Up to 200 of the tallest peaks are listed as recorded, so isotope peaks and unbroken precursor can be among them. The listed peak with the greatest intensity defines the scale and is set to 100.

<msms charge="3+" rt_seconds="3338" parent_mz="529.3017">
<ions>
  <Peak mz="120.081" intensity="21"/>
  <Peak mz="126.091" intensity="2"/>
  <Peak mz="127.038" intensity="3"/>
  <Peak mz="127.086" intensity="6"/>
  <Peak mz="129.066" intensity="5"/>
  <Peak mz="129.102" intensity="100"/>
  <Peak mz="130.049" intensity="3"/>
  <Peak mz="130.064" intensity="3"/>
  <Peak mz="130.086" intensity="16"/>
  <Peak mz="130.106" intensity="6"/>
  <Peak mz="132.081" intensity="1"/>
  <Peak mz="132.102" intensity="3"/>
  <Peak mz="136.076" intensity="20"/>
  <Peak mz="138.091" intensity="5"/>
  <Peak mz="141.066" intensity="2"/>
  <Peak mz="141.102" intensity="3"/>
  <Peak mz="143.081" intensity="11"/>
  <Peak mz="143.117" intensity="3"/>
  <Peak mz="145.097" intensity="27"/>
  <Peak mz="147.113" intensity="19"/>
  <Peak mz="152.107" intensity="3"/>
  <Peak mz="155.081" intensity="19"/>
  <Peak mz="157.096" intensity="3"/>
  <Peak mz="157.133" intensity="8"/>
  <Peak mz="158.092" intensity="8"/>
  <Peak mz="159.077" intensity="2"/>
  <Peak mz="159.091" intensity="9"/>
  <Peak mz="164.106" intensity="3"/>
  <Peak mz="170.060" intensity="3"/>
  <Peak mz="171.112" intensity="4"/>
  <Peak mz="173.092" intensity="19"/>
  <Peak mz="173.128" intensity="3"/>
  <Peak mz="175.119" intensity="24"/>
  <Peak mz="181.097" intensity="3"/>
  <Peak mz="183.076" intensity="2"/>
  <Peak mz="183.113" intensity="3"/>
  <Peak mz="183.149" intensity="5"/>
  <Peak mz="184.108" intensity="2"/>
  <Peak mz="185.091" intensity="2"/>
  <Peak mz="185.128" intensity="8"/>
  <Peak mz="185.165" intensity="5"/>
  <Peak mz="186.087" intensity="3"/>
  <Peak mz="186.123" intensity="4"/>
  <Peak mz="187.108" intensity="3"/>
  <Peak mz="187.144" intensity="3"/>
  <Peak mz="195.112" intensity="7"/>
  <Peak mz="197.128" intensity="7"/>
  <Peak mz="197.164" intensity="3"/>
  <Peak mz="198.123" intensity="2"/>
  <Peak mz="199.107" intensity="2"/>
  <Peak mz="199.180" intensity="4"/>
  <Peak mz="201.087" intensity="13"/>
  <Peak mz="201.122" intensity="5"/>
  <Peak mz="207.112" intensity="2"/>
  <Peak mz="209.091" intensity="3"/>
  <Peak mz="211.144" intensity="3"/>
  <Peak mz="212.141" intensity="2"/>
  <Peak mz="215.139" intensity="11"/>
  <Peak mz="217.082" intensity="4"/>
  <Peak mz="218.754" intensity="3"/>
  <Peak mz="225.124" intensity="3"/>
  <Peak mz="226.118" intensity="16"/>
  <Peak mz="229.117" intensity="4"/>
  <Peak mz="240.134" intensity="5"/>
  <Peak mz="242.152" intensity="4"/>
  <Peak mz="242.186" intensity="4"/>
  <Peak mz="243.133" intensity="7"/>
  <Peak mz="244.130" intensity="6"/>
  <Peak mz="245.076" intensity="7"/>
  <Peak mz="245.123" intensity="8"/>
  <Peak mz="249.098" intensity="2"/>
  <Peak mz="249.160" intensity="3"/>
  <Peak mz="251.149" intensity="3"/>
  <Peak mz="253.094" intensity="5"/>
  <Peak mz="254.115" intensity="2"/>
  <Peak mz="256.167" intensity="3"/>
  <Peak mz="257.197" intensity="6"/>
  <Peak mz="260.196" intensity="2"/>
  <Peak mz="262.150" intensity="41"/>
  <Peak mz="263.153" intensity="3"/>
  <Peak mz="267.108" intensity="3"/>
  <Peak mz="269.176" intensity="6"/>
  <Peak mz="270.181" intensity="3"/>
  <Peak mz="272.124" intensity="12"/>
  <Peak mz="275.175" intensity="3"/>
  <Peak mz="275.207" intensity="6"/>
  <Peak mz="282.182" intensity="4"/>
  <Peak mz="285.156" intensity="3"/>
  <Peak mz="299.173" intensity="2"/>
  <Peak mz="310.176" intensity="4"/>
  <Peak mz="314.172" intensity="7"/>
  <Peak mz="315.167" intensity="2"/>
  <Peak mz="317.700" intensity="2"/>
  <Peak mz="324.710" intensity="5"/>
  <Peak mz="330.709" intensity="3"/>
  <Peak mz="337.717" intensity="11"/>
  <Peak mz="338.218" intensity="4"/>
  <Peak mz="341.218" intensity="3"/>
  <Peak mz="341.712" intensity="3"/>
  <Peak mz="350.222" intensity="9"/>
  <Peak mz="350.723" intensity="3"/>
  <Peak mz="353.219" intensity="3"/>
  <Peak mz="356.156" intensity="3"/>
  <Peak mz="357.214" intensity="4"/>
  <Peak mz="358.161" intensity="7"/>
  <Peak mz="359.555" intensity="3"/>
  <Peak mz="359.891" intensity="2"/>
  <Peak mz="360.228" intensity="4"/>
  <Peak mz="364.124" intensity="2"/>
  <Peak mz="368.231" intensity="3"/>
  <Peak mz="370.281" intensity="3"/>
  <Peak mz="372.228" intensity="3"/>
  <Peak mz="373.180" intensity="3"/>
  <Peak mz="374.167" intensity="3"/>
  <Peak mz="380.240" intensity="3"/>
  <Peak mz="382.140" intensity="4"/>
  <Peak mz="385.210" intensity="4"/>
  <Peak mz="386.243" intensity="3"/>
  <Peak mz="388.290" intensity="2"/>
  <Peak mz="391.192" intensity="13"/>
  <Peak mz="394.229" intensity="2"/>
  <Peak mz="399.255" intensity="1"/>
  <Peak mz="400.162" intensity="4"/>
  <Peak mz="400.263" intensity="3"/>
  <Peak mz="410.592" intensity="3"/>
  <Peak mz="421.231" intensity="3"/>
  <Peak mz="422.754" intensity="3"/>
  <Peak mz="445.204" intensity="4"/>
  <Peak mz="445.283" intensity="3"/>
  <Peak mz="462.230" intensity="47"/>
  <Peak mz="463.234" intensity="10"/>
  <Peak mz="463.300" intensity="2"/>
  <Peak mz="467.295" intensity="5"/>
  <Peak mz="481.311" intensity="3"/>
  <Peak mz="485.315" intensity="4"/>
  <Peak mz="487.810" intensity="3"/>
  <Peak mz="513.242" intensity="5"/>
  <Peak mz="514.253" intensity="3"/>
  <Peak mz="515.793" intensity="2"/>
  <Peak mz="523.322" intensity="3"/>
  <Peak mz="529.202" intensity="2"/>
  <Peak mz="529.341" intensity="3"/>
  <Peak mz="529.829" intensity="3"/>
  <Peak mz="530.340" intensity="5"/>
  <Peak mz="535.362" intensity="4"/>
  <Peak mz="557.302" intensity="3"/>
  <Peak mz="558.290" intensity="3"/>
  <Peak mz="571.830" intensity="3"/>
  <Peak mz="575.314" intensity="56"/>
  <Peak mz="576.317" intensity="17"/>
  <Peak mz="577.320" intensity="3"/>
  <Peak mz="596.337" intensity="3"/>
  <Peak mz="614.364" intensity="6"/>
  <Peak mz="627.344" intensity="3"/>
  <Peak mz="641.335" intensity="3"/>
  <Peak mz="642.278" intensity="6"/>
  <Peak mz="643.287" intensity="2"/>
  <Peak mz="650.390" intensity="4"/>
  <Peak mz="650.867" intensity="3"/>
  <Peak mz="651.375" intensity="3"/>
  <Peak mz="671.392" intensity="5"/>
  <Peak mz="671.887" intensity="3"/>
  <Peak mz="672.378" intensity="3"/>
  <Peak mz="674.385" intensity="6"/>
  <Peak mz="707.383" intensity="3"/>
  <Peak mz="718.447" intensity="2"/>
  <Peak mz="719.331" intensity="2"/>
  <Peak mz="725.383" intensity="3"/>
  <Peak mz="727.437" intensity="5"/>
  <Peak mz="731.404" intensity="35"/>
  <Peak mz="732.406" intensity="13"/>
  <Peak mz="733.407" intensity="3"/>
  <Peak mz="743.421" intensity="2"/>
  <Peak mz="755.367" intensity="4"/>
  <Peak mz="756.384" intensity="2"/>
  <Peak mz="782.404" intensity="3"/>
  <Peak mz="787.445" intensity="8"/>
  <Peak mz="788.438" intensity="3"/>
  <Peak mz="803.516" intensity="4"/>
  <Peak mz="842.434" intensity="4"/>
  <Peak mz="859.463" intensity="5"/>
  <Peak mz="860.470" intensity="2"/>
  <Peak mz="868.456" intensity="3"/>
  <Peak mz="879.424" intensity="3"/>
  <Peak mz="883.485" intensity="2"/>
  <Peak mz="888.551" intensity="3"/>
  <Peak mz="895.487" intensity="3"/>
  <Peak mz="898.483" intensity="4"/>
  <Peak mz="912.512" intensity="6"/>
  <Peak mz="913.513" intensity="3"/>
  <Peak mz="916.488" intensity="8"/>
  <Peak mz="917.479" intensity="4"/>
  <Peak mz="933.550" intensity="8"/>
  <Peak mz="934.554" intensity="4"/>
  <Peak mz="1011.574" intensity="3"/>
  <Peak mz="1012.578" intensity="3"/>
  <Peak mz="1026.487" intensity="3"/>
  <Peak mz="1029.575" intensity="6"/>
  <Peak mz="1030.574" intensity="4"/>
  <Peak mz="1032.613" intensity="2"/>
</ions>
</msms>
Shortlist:
* KKIDELQGVIAESR	99%
Modifications: none
Chemical formula: C68H120N20O23
Mass error: -0.2 ppm
Backbone bonds with an ion: 10 of 13
Fragment assignments: b(2)++ at 129.102, y(5) at 575.314, y(4) at 462.230, y(2) at 262.150, y(7) at 731.404, y(1) at 175.119, int(AE-CO) at 173.092, y(5) 13C at 576.317, y(7) 13C at 732.406, y(3) at 391.192, int(AE) at 201.087, int(EL-CO) at 215.139, y(4) 13C at 463.234, y(1)-NH3 at 158.092, y(2)-NH3 at 245.123, int(IA) at 185.128, int(IA-CO) at 157.133, int(DE) at 245.076, int(EL) at 243.133, int(IDE) at 358.161, int(IAE) at 314.172, y(6) at 674.385, b(2) at 257.197, b(8) at 912.512, int(ID-CO) at 201.122, b(6) at 727.437, b(4)-H2O at 467.295, y(8) at 859.463, int(KI) at 242.186, int(ID) at 229.117, y(8)-NH3 at 842.434, int(ES) at 217.082, int(LQ) at 242.152, int(KID) at 357.214, y(4)-NH3 at 445.204, y(2) 13C at 263.153, b(5)-H2O at 596.337, int(GVIA) at 341.218, b(9) at 1011.574, y(3)-H2O at 373.180, int(QG) at 186.087, y(7) 13C2 at 733.407, b(8)-NH3 at 895.487, y(5)-H2O at 557.302, int(GVI) at 270.181, int(GV) at 157.096, b(8) 13C at 913.513, y(3)-NH3 at 374.167, y(5)-NH3 at 558.290, b(3) at 370.281, y(5) 13C2 at 577.320, int(EL-H2O) at 225.124, y(8)-H2O++ at 421.231, int(QGV) at 285.156, b(9) 13C at 1012.578, int(LQG) at 299.173, y(8) 13C at 860.470, int(AE-H2O) at 183.076

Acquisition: Proteolysis was carried out with trypsin. These are HCD spectra acquired on Q Exactive.